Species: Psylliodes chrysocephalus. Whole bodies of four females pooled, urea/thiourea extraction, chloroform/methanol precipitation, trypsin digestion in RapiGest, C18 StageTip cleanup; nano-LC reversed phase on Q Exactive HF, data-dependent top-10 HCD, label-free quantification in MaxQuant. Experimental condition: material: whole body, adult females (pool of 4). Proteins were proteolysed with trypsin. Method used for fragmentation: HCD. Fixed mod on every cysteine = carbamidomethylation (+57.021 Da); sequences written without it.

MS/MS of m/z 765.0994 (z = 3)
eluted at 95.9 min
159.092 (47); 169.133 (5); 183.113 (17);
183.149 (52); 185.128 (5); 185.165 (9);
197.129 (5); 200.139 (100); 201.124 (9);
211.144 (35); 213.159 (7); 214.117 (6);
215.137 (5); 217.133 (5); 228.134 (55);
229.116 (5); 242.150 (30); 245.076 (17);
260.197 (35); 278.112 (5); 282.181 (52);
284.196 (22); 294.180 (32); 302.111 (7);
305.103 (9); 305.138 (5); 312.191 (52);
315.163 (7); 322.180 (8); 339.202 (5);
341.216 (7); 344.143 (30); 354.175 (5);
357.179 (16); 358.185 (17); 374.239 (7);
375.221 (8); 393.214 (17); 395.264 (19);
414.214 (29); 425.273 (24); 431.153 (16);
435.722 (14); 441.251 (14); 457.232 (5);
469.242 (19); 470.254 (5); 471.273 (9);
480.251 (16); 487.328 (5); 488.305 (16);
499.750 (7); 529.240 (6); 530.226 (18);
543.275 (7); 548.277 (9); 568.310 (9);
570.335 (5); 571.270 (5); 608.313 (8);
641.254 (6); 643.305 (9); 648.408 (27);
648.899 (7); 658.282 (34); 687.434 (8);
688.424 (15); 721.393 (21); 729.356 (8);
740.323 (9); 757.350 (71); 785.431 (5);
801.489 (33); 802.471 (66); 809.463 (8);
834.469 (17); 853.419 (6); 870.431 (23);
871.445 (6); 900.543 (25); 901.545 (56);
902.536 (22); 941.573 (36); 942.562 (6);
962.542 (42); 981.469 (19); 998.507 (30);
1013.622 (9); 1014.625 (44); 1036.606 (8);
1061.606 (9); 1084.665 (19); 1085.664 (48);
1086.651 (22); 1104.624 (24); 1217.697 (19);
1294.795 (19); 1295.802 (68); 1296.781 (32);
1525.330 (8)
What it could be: {"NLWDEVIQPLALVNSLLDIK": "99%"}
Calculated mass: 2292.2729 Da | Intensity explained: 61% | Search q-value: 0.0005 | Protein: SHSP domain-containing protein (PSYICH_LOCUS5558, A0A9P0CUG8) | Species: Psylliodes chrysocephalus | Neutral mass: 2292.276 Da | Residues whose order the peaks leave open: N1-L2, P9-L10, S15-L16, I19-K20
Fragment matches: 200.139 -> a2 | 757.350 -> b6 | 1295.802 -> y12 | 802.471 -> y7 | 901.545 -> y8 | 228.134 -> b2 | 282.181 -> internal-PLA | 183.149 -> internal-PL-28 | 1085.664 -> y10 | 159.092 -> immonium W | 1014.625 -> y9 | 260.197 -> y2 | 211.144 -> internal-PL | 658.282 -> b5 | 998.507 -> b8 | 242.150 -> internal-IQ | 344.143 -> internal-DEV | 414.214 -> b3 | 648.408 -> y12(2+) | 870.431 -> b7 | 284.196 -> internal-ALV | 981.469 -> b8-17 | 395.264 -> internal-PLAL | 530.226 -> internal-WDEV | 245.076 -> internal-DE | 183.113 -> internal-SL-18 | 488.305 -> y4 | 431.153 -> internal-WDE | 688.424 -> y6 | 471.273 -> y4-17 | 185.165 -> internal-VI-28 | 740.323 -> b6-17 | 201.124 -> internal-SL | 375.221 -> y3 | 729.356 -> a6 | 213.159 -> internal-VI | 341.216 -> internal-VIQ | 641.254 -> b5-17 | 529.240 -> b4 | 853.419 -> b7-17 | 214.117 -> internal-VN | 785.431 -> y7-17 | 229.116 -> internal-EV | 185.128 -> internal-LA | 457.232 -> internal-DEVI | 339.202 -> internal-IQP